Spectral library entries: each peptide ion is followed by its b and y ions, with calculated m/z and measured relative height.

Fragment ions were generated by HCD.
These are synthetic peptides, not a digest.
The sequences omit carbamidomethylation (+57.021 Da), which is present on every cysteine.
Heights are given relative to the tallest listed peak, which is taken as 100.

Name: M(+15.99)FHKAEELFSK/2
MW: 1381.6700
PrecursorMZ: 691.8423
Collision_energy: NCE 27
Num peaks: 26
147.113 21 y(1)
234.145 66 y(2)
295.111 10 b(2)
381.213 33 y(3)
432.170 32 b(3)
445.197 3 b(7)++
476.261 3 y(8)++
494.297 21 y(4)
501.739 11 b(8)++
544.790 100 y(9)++
560.265 20 b(4)
575.273 15 b(9)++
618.325 11 y(10)++
618.790 18 b(10)++
623.340 15 y(5)
631.302 7 b(5)
752.383 15 y(6)
760.345 9 b(6)
823.420 50 y(7)
889.387 17 b(7)
951.515 48 y(8)
1002.471 22 b(8)
1088.573 25 y(9)
1149.540 29 b(9)
1235.642 3 y(10)
1236.572 11 b(10)

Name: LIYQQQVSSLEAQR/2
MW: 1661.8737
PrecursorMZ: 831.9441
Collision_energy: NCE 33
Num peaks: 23
175.119 14 y(1)
227.175 41 b(2)
303.178 7 y(2)
374.215 25 y(3)
390.239 8 b(3)
503.257 18 y(4)
518.297 6 b(4)
573.299 1 y(10)++
616.341 13 y(5)
646.356 6 b(5)
703.373 23 y(6)
718.860 1 y(12)++
774.414 4 b(6)
775.402 1 y(13)++
790.405 100 y(7)
873.483 2 b(7)
889.474 61 y(8)
960.515 1 b(8)
1017.532 62 y(9)
1145.591 58 y(10)
1273.650 20 y(11)
1436.713 23 y(12)
1549.797 1 y(13)

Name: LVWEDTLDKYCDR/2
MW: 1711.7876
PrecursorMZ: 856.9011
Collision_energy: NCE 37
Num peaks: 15
175.119 75 y(1)
213.160 20 b(2)
290.146 10 y(2)
450.177 15 y(3)
535.750 13 y(8)++
613.240 35 y(4)
657.785 9 y(10)++
741.335 100 y(5)
750.825 12 y(11)++
856.362 34 y(6)
969.446 32 y(7)
1070.494 39 y(8)
1185.521 47 y(9)
1314.563 35 y(10)
1500.642 34 y(11)

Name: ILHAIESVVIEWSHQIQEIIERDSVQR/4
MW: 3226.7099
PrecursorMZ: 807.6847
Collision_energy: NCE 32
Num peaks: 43
175.119 4 y(1)
227.175 17 b(2)
297.154 1 y(7)+++
303.178 1 y(2)
339.203 1 b(6)++
364.234 1 b(3)
380.707 2 y(6)++
435.271 1 b(4)
481.787 1 b(9)++
489.278 3 y(4)
548.355 3 b(5)
558.312 3 y(9)++
584.311 7 y(14)+++
604.305 1 y(5)
613.322 4 y(15)+++
622.833 1 y(10)++
675.348 6 y(16)+++
677.398 2 b(6)
686.863 3 y(11)++
718.363 5 y(17)+++
743.405 8 y(12)++
756.057 4 y(18)+++
764.430 2 b(7)
789.080 2 y(19)+++
807.434 31 y(13)++
807.936 100 b(14)++
851.114 4 y(21)+++
863.499 3 b(8)
875.963 7 y(14)++
894.128 4 y(22)+++
919.479 12 y(15)++
962.567 5 b(9)
1001.188 5 y(25)+++
1002.533 1 y(8)
1012.519 8 y(16)++
1018.540 1 b(26)+++
1077.040 7 y(17)++
1133.582 5 y(18)++
1183.117 3 y(19)++
1204.694 1 b(11)
1232.651 2 y(20)++
1276.167 1 y(21)++
1340.688 2 y(22)++

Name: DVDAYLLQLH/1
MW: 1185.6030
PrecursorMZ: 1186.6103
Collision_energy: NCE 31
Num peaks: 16
156.077 24 y(1)
215.103 4 b(2)
269.161 20 y(2)
330.130 10 b(3)
397.219 41 y(3)
401.167 39 b(4)
510.303 51 y(4)
564.230 56 b(5)
623.388 21 y(5)
677.314 100 b(6)
790.398 66 b(7)
857.488 24 y(7)
918.457 38 b(8)
972.515 9 y(8)
1031.541 49 b(9)
1071.583 6 y(9)

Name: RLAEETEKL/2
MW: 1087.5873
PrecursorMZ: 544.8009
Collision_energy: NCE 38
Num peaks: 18
132.102 5 y(1)
235.640 1 b(4)++
260.197 37 y(2)
270.192 4 b(2)
300.161 1 b(5)++
341.230 9 b(3)
350.685 1 b(6)++
389.239 2 y(3)
470.272 35 b(4)
479.254 3 b(8)++
490.287 2 y(4)
599.315 58 b(5)
619.330 1 y(5)
700.362 43 b(6)
748.372 1 y(6)
819.409 1 y(7)
829.405 100 b(7)
957.500 9 b(8)